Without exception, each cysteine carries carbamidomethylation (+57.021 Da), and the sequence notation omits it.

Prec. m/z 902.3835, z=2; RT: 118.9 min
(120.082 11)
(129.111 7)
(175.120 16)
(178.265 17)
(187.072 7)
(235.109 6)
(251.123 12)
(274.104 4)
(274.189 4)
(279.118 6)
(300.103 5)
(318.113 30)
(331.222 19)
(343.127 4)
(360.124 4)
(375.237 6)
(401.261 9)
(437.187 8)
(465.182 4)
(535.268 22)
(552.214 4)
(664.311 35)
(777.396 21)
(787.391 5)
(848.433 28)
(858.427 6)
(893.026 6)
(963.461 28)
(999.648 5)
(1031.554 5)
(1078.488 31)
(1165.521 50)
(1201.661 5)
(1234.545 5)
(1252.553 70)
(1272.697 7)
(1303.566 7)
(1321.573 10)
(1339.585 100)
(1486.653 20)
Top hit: ADMFSSSDDAIECTVR (prob. 0.99)
Modifications: only the fixed ones; Monoisotopic mass: 1802.7451 Da; Protein: Hypothetical conserved protein (RHE_CH01760, Q2K9D1); Residues: 70-85; Protein's organism: Rhizobium etli
Fragment matches: imm. F = 120.082 | y1 = 175.120 | b2 = 187.072 | int(FS) = 235.109 | int(MF-CO) = 251.123 | y2 = 274.189 | int(MF) = 279.118 | b3-H2O = 300.103 | b3 = 318.113 | y3 = 375.237 | a4 = 437.187 | b4 = 465.182 | y4 = 535.268 | b5 = 552.214 | y5 = 664.311 | y6 = 777.396 | y7 = 848.433 | y8 = 963.461 | y9 = 1078.488 | y10 = 1165.521 | y11-H2O = 1234.545 | y11 = 1252.553 | y12-H2O = 1321.573 | y12 = 1339.585 | y13 = 1486.653

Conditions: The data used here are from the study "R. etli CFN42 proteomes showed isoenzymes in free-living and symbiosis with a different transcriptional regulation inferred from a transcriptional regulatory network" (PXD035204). Species of origin: Rhizobium etli CFN 42. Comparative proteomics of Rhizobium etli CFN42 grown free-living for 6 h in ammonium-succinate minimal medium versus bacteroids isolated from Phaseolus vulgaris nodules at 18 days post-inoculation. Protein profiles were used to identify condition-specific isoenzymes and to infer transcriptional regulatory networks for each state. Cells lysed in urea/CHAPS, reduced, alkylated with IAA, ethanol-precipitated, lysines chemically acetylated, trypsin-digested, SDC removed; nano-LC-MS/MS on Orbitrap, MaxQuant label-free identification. Sample details: strain: CFN42; material: bacteroids from root nodules; setting: symbiosis with Phaseolus vulgaris; time: 18 days post-inoculation. Protease: trypsin. Instrument = LTQ; fragmentation = HCD.